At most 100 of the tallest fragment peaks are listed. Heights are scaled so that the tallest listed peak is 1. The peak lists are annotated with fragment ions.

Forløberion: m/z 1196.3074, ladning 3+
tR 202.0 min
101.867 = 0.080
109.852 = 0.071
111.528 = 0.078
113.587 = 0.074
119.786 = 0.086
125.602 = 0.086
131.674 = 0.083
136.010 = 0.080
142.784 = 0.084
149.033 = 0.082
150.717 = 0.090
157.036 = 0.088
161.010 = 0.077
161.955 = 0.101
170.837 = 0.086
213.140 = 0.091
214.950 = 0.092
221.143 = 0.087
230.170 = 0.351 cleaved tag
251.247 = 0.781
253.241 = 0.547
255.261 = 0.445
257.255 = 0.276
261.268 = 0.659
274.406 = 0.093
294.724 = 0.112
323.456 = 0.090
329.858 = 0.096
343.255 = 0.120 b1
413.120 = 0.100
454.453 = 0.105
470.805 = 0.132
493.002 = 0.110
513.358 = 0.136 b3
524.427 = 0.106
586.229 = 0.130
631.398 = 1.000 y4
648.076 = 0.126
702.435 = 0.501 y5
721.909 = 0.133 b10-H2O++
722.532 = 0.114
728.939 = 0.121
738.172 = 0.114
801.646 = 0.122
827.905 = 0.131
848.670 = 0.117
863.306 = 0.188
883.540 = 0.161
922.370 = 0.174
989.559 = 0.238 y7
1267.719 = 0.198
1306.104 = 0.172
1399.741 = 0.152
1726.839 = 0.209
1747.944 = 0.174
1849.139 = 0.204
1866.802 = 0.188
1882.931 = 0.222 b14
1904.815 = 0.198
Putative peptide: (+229.16)-LVASGMK(+229.16)DEASYGDIIVENFTWAPTGK(+229.16)
How sure: tentative
Precursor neutral mass: 3585.900 Da

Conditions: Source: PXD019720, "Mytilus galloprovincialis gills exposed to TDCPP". Organism: Mytilus galloprovincialis. Sample conditions: run type: fraction series; material: gills; mixed conditions: control, solvent control (acetone) and TDCPP 10 µg/L at 7 and 28 days; extract: high pH reversed-phase peptide fraction; fraction: fraction 6. The sample was digested using trypsin. MS instrument: LTQ Orbitrap Elite.